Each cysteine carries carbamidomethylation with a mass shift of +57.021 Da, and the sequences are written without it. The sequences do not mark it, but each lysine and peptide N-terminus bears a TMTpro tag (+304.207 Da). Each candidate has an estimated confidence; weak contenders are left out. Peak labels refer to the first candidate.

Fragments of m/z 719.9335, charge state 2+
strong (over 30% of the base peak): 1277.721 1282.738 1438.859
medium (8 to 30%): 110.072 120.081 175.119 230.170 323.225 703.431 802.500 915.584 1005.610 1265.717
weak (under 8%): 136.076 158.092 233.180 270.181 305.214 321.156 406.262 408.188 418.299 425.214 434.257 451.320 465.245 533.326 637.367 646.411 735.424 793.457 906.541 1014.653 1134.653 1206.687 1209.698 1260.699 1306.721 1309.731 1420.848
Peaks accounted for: 1438.859 [p], 175.119 [y1], 802.500 [b5], 1005.610 [y9], 915.584 [b6], 703.431 [b4], 434.257 [b1], 305.214 [intact tag], 906.541 [y8], 793.457 [y7], 136.076 [Y immonium], 533.326 [b2], 646.411 [b3], 158.092 [y1-NH3], 321.156 [y2-NH3], 408.188 [y3-NH3], 406.262 [a1], 425.214 [y3], 637.367 [y5], 270.181 [int(VLG)], 1014.653 [b7]
Top hit: EVLGVLVSYR
How sure: 99%
Mods: only the fixed ones
Chemical formula: C60[13C]7H112N14[15N]2O18
Calculated mass: 1437.8516 Da
Error: +0.6 ppm
Explained intensity: 46%
Source protein: Beta-arrestin-2 (ARRB2, A0A9F5N7F2)

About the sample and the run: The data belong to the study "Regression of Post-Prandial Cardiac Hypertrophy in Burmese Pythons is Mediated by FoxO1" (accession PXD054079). Biological source: Python bivittatus. Sample conditions: material: heart ventricle tissue; mixed: pooled feeding timepoints (TMT multiplex). The proteins underwent trypsin digestion. The experiment used Q Exactive HF-X as its mass spectrometer. Peaks come from MaxQuant's processed lists, in which most multiply charged fragments are given as 1+.